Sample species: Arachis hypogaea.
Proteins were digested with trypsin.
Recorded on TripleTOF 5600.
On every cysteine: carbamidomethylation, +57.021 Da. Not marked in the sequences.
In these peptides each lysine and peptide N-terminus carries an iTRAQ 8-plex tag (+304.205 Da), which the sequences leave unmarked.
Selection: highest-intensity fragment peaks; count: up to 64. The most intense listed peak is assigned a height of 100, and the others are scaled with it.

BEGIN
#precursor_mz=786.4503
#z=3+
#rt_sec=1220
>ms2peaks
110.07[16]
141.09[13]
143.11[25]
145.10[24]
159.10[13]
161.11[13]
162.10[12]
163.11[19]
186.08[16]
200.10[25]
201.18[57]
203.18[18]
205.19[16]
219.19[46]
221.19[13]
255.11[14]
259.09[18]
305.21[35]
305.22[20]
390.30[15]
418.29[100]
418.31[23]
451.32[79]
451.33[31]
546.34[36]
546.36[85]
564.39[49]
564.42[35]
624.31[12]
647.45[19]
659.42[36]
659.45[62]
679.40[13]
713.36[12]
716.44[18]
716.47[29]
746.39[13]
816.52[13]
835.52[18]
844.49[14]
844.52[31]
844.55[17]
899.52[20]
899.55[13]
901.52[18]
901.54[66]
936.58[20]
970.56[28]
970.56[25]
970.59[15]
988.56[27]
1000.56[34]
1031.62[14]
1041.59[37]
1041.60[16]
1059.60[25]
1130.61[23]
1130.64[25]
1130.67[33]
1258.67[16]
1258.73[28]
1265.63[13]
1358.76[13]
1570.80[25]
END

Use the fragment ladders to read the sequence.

Precursor record: m/z 786.4503 | charge 3+ | neutral mass 2356.329 Da.

y series, read from the C-terminus, starting from water plus a proton (19.018):
y1 451.32: +432.30 = K(+304.21)
y(n) 899.52: +448.20 = a gap (residues unknown)
y(n) 1000.56: +101.04 = T
From the last y ion to the intact peptide (MH+): 1356.78 = a gap (residues unknown)

From a start of one proton (1.007), the b ions read from the N-terminal end:
b1 418.29: +417.28 = L/I with the terminal +304.21
b2 546.36: +128.07 = Q
b3 659.45: +113.09 = L/I
b4 716.47: +57.02 = G
b5 844.52: +128.05 = Q
b6 901.54: +57.02 = G
b7 988.56: +87.02 = S
b8 1059.60: +71.04 = A
b9 1130.64: +71.04 = A

The complement of y 1000.56 lies 227.14 from b 1130.64: maybe A + R, or L/I + N, or Q + V; order not shown

Result: LQLGQGSAA<gap 227.14>T<gap 448.20>K, incomplete where a mass is shown. L = Leu or Ile.

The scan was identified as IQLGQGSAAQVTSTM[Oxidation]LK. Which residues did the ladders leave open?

QV weighs 227.127, for the gap of 227.14.
STM[Oxidation]L weighs 448.199, for the gap of 448.20.
Peptide mass: 2356.325 Da (calculated).

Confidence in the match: 99%
Interpreted peaks:
418.29: b1+
546.36: b2+
451.32: y1+
901.54: b6+
659.45: b3+
1000.56: y6+
844.52: b5+
716.47: b4+
1258.73: b10+
988.56: b7+
1130.64: b9+
1059.60: b8+
970.56: b7-H2O+
899.52: y5+
835.52: y5-CH4SO+
1041.60: b8-H2O+
390.30: a1+
816.52: a5+